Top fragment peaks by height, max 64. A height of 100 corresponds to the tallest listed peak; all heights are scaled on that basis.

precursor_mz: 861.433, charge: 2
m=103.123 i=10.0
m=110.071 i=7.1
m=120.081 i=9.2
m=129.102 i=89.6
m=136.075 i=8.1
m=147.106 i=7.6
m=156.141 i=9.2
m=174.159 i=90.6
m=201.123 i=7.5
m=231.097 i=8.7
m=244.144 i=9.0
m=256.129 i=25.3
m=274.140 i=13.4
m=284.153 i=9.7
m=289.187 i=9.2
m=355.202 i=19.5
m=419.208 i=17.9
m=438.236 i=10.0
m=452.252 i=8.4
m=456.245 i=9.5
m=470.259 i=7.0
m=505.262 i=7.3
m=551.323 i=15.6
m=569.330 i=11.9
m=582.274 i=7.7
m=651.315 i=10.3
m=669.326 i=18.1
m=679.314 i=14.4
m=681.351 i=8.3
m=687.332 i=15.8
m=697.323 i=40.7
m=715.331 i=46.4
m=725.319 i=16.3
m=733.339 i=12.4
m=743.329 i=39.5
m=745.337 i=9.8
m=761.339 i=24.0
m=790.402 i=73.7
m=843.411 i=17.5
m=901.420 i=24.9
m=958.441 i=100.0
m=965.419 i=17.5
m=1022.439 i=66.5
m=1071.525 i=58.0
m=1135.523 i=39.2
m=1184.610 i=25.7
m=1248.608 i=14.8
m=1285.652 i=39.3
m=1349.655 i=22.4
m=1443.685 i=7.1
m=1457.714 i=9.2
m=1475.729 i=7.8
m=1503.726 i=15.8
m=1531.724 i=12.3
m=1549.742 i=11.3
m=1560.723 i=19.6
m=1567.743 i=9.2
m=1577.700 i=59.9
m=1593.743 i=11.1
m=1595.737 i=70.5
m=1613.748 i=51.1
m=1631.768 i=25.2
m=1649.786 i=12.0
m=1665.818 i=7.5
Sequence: TATVTLLGGYYYPM[+15.9949]R (prob. 0.80); TATVTLLGGYYYP[+15.9949]MR (prob. 0.15)
Peak identities (best match):
m=103.123 i=10.0 <n/a>
m=110.071 i=7.1 <n/a>
m=120.081 i=9.2 <n/a>
m=129.102 i=89.6 <n/a>
m=136.075 i=8.1 <Y immonium>
m=147.106 i=7.6 <n/a>
m=156.141 i=9.2 <n/a>
m=174.159 i=90.6 <n/a>
m=201.123 i=7.5 <n/a>
m=231.097 i=8.7 <n/a>
m=244.144 i=9.0 <n/a>
m=256.129 i=25.3 <b(3)-18>
m=274.140 i=13.4 <b(3)>
m=284.153 i=9.7 <n/a>
m=289.187 i=9.2 <n/a>
m=355.202 i=19.5 <n/a>
m=419.208 i=17.9 <y(3)>
m=438.236 i=10.0 <n/a>
m=452.252 i=8.4 <n/a>
m=456.245 i=9.5 <b(5)-18>
m=470.259 i=7.0 <n/a>
m=505.262 i=7.3 <n/a>
m=551.323 i=15.6 <n/a>
m=569.330 i=11.9 <b(6)-18>
m=582.274 i=7.7 <y(4)>
m=651.315 i=10.3 <n/a>
m=669.326 i=18.1 <n/a>
m=679.314 i=14.4 <n/a>
m=681.351 i=8.3 <n/a>
m=687.332 i=15.8 <n/a>
m=697.323 i=40.7 <n/a>
m=715.331 i=46.4 <n/a>
m=725.319 i=16.3 <n/a>
m=733.339 i=12.4 <n/a>
m=743.329 i=39.5 <n/a>
m=745.337 i=9.8 <y(5)>
m=761.339 i=24.0 <n/a>
m=790.402 i=73.7 <n/a>
m=843.411 i=17.5 <n/a>
m=901.420 i=24.9 <y(7)-64>
m=958.441 i=100.0 <y(8)-64>
m=965.419 i=17.5 <y(7)>
m=1022.439 i=66.5 <y(8)>
m=1071.525 i=58.0 <y(9)-64>
m=1135.523 i=39.2 <y(9)>
m=1184.610 i=25.7 <y(10)-64>
m=1248.608 i=14.8 <y(10)>
m=1285.652 i=39.3 <b(12)-18>
m=1349.655 i=22.4 <y(11)>
m=1443.685 i=7.1 <n/a>
m=1457.714 i=9.2 <n/a>
m=1475.729 i=7.8 <n/a>
m=1503.726 i=15.8 <n/a>
m=1531.724 i=12.3 <n/a>
m=1549.742 i=11.3 <n/a>
m=1560.723 i=19.6 <n/a>
m=1567.743 i=9.2 <n/a>
m=1577.700 i=59.9 <n/a>
m=1593.743 i=11.1 <n/a>
m=1595.737 i=70.5 <n/a>
m=1613.748 i=51.1 <n/a>
m=1631.768 i=25.2 <n/a>
m=1649.786 i=12.0 <n/a>
m=1665.818 i=7.5 <n/a>

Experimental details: The digesting enzyme was trypsin.